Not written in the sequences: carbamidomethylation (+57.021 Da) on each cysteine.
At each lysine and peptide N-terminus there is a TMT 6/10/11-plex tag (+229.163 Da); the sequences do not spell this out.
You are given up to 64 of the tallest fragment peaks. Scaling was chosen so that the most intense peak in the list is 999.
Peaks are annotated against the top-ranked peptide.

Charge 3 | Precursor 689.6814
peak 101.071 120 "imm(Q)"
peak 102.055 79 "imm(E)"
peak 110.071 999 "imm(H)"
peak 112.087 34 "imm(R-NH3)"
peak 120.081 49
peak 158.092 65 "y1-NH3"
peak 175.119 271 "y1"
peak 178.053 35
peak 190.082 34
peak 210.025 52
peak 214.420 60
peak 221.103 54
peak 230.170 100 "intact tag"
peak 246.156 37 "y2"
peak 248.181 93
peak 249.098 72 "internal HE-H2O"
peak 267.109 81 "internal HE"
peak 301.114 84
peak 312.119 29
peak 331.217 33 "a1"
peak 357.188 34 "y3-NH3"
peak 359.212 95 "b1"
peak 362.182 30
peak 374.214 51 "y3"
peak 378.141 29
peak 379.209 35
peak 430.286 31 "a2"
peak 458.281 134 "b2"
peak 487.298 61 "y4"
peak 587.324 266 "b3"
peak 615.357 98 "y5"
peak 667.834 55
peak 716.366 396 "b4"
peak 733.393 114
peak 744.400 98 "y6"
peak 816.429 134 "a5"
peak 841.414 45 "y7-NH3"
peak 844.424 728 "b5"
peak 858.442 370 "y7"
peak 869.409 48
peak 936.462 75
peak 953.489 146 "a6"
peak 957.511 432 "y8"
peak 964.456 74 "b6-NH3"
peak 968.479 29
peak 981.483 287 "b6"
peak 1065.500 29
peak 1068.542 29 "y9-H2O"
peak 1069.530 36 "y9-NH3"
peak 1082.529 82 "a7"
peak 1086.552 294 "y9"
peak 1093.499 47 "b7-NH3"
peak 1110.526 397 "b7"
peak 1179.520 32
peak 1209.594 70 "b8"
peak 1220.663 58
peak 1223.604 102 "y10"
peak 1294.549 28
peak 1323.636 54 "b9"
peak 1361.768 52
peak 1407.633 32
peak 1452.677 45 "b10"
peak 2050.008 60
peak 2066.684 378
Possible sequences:
  EVEEQHEVNEQLQAR, 0.99
Modifications: only the fixed ones; Calculated mass: 2066.0232 Da; Mass error: -0.4 ppm; Explained intensity: 81%; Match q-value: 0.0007; Taxon: Homo sapiens

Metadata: The material is from Homo sapiens. Conditions of this sample: material: esophageal biopsy; multiplexed: Barrett's esophagus, paired adjacent normal and non-Barrett's control biopsies. Enzyme: trypsin. Tandem mass spectra were obtained on Q Exactive HF-X. The software merged each recognised isotope cluster into one peak at charge 1.